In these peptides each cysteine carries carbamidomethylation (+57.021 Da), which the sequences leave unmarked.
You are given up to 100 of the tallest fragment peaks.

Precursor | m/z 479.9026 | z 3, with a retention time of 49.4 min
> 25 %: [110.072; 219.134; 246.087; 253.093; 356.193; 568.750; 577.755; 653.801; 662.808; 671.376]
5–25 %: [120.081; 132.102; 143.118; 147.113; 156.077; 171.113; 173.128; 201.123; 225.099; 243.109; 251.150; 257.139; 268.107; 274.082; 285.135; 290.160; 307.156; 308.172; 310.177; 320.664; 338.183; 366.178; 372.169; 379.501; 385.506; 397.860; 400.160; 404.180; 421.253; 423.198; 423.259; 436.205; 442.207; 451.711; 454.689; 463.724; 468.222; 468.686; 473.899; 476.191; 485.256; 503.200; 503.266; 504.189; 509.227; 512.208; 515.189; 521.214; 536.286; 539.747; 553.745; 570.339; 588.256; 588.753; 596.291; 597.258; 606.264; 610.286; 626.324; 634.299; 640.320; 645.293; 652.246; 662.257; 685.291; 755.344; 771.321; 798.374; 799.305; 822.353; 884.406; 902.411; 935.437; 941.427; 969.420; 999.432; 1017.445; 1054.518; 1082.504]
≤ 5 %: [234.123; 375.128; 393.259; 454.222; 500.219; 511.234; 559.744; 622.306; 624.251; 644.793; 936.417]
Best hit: LGLHDFDHFHSL (firm)
PTMs: none
Chemical formula: C67H92N18O18
Theoretical neutral mass: 1436.6837 Da
Precursor error: +1.6 ppm
Bond coverage: 11 of 11
Protein: RNA 5'-monophosphate methyltransferase (BCDIN3D, Q7Z5W3)
Species: Homo sapiens
Residues whose order the peaks leave open: none
Identified fragments:
110.072 → imm H
120.081 → imm F
132.102 → y1+
143.118 → a2+
171.113 → b2+
201.123 → y2-H2O+
219.134 → y2+
225.099 → internal-HS
251.150 → internal-LH
253.093 → internal-HD
257.139 → internal-HF-CO
285.135 → internal-HF
308.172 → internal-GLH
320.664 → y5++
338.183 → y3-H2O+
356.193 → y3+
366.178 → internal-LHD
372.169 → internal-FHS
385.506 → y9+++
393.259 → a4+
400.160 → internal-HDF
421.253 → b4+
423.198 → y10+++
442.207 → y11+++
451.711 → y7++
468.222 → b8++
473.899 → p-H2O+++
485.256 → y4-H2O+
500.219 → y8-H2O++
503.266 → y4+
509.227 → y8++
515.189 → internal-HDFD
536.286 → b5+
568.750 → y9-H2O++
577.755 → y9++
610.286 → b10++
622.306 → y5-H2O+
634.299 → y10++
640.320 → y5+
644.793 → b11-H2O++
653.801 → b11++
662.808 → y11++
755.344 → y6+
798.374 → b7+
884.406 → y7-H2O+
902.411 → y7+
935.437 → b8+
999.432 → y8-H2O+
1017.445 → y8+
1054.518 → a9+
1082.504 → b9+

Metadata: The sample was taken from Homo sapiens. Peptides were fragmented with HCD.